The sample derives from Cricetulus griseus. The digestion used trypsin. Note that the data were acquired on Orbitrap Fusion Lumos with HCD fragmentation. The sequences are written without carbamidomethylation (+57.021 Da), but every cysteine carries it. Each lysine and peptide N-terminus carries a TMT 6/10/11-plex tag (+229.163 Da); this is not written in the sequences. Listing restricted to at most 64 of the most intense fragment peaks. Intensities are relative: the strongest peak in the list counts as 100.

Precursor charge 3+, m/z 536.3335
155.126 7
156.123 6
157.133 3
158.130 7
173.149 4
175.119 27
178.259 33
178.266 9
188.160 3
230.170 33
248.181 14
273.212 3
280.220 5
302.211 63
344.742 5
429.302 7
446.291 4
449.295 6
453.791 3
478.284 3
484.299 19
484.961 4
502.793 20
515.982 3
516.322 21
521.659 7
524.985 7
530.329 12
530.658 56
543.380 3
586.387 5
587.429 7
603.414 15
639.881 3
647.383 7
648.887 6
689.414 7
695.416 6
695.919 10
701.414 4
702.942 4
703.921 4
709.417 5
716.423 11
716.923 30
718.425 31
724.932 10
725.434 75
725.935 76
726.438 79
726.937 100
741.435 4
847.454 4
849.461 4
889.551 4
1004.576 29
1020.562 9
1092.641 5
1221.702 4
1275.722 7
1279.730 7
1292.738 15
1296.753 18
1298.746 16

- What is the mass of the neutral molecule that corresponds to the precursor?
  1605.979 Da, the result of (m/z minus 1.00728) times 3.

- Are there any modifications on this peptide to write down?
  No.

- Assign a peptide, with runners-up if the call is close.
  KTSNDAKR (prob. 98%)

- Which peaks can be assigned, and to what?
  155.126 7 n/a
156.123 6 n/a
157.133 3 n/a
158.130 7 n/a
173.149 4 n/a
175.119 27 y1
178.259 33 n/a
178.266 9 n/a
188.160 3 n/a
230.170 33 tag ion
248.181 14 n/a
273.212 3 n/a
280.220 5 n/a
302.211 63 y3++
344.742 5 b2++
429.302 7 n/a
446.291 4 n/a
449.295 6 n/a
453.791 3 n/a
478.284 3 n/a
484.299 19 n/a
484.961 4 n/a
502.793 20 b5++
515.982 3 n/a
516.322 21 n/a
521.659 7 n/a
524.985 7 n/a
530.329 12 prec-H2O+++
530.658 56 prec-NH3+++
543.380 3 n/a
586.387 5 y3-NH3
587.429 7 b1
603.414 15 y3
639.881 3 n/a
647.383 7 n/a
648.887 6 n/a
689.414 7 n/a
695.416 6 n/a
695.919 10 n/a
701.414 4 y4-NH3
702.942 4 n/a
703.921 4 n/a
709.417 5 n/a
716.423 11 n/a
716.923 30 n/a
718.425 31 n/a
724.932 10 n/a
725.434 75 n/a
725.935 76 n/a
726.438 79 n/a
726.937 100 n/a
741.435 4 n/a
847.454 4 n/a
849.461 4 n/a
889.551 4 b4
1004.576 29 b5
1020.562 9 y7
1092.641 5 n/a
1221.702 4 n/a
1275.722 7 n/a
1279.730 7 n/a
1292.738 15 n/a
1296.753 18 n/a
1298.746 16 n/a